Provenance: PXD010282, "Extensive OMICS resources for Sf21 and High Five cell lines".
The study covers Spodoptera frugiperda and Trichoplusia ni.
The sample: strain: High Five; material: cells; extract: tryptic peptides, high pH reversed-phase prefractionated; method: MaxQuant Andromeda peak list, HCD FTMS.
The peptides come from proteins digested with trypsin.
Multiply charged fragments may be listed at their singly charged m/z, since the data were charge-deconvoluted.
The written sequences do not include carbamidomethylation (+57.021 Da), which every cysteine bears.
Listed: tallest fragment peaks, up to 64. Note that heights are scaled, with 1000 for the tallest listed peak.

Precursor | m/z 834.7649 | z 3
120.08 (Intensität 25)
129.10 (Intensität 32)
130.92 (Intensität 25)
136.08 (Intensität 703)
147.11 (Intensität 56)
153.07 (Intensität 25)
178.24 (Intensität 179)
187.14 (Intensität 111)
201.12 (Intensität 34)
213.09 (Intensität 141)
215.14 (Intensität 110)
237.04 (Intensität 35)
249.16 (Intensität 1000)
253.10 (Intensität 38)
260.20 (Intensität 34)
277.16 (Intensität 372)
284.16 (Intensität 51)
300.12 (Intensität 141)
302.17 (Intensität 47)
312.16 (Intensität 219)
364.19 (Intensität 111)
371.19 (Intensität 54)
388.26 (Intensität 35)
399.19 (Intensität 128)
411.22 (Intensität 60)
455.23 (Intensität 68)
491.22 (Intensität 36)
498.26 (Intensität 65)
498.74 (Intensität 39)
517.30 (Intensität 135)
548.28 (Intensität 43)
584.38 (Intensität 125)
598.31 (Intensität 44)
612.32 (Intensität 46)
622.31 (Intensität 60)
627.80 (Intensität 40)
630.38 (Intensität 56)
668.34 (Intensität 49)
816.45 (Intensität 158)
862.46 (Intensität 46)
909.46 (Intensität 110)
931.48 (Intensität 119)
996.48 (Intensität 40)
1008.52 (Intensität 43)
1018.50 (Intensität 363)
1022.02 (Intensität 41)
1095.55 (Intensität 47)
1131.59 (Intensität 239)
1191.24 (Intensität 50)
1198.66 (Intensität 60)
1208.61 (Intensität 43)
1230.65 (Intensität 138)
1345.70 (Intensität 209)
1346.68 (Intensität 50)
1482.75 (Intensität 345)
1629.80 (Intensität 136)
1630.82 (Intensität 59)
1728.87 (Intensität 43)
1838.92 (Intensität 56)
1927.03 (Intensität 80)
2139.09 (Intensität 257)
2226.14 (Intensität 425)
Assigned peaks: 147.11 (y(1)+ +K) | 260.20 (y(2)+ +I) | 388.26 (y(3)+ +Q) | 517.30 (y(4)+ +E) | 630.38 (y(5)+ +I) | 816.45 (y(7)+ +GE) | 931.48 (y(8)+ +D) | 1018.50 (y(9)+ +S) | 1131.59 (y(10)+ +L) | 1230.65 (y(11)+ +V) | 1345.70 (y(12)+ +D) | 1482.75 (y(13)+ +H) | 1629.80 (y(14)+ +F) | 1728.87 (y(15)+ +V) | 1927.03 (y(17)+ +VV) | 2139.09 (y(19)+ +PD) | 2226.14 (y(20)+ +S) | 277.16 (b(2)+ +YL) | 364.19 (b(3)+ +S) | 129.10 (y(1)-H2O+) | 627.80 (b(11)-H2O++) | 249.16 (a(2)+) | 201.12 (internal LS) | 213.09 (internal PD) | 300.12 (internal SPD) | 312.16 (internal PDV) | 371.19 (internal IEQ) | 399.19 (internal SPDV) | 411.22 (internal PDVV) | 120.08 (imm F) | 136.08 (imm Y)
Best match: YLSPDVVVFHDVLSDGEIEQIK
Assignment confidence: 99%
Chemical formula: C114H176N26O37; Matched intensity: 76%; Cleavages seen: 17 of 21; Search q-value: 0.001; Source protein: procollagen-proline 4-dioxygenase (LOC113497383, A0A7E5VX81); Protein positions: 340-361; Observed mass: 2501.273 Da; Termini: one end was not made by the enzyme; Residues whose order the peaks leave open: Y1-L2, P4-D5, G16-E17